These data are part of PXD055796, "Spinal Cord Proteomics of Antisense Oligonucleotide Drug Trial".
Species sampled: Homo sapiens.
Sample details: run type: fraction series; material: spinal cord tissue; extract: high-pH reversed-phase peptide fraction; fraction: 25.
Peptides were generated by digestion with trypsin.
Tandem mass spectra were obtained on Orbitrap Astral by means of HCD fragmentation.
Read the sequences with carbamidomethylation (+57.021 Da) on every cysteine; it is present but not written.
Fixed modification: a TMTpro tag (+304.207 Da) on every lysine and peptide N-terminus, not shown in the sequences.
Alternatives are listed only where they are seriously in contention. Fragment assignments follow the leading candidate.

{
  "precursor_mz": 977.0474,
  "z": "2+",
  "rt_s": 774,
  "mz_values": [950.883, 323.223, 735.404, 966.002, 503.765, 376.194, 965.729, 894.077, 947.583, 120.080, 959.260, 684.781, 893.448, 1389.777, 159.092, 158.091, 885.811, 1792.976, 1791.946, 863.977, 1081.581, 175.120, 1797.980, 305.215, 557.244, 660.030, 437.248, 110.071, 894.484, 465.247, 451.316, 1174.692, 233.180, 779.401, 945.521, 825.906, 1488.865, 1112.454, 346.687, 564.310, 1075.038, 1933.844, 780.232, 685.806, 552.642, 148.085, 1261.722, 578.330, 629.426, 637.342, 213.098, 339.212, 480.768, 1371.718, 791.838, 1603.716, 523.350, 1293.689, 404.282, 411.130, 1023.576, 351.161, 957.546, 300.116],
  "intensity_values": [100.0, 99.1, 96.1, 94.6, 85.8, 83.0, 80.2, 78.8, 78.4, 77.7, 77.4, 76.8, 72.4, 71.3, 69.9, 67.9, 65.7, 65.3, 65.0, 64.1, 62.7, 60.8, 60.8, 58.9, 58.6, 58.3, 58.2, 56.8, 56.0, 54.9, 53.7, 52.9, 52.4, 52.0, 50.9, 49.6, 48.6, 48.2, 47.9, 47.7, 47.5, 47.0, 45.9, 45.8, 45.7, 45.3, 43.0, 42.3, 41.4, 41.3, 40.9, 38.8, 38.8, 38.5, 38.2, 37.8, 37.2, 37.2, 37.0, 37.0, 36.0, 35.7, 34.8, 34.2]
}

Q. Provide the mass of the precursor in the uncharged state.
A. Computed: 1952.080 Da. Method: (m/z − 1.00728) × 2.

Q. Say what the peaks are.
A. 175.120 y1 +R, 735.404 y6, 947.583 y8 +VL, 1174.692 y10 +NI, 1261.722 y11 +S, 1389.777 y12 +Q, 1488.865 y13 +V, 465.247 b1 +C, 564.310 b2 +V, 779.401 b4 +QS, 893.448 b5 +N, 158.091 y1-NH3, 376.194 y3-NH3, 437.248 a1, 120.080 Imm-F, 305.215 whole tag

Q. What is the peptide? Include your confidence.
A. CVQSNIVLLTQAFR
P(correct): 99%
Lower-ranked matches: none found

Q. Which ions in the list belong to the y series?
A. y1, y6, y8, y10, y11, y12 and y13.

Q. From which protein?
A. Glutaminase kidney isoform, mitochondrial (GLS, O94925), residues 203 to 216.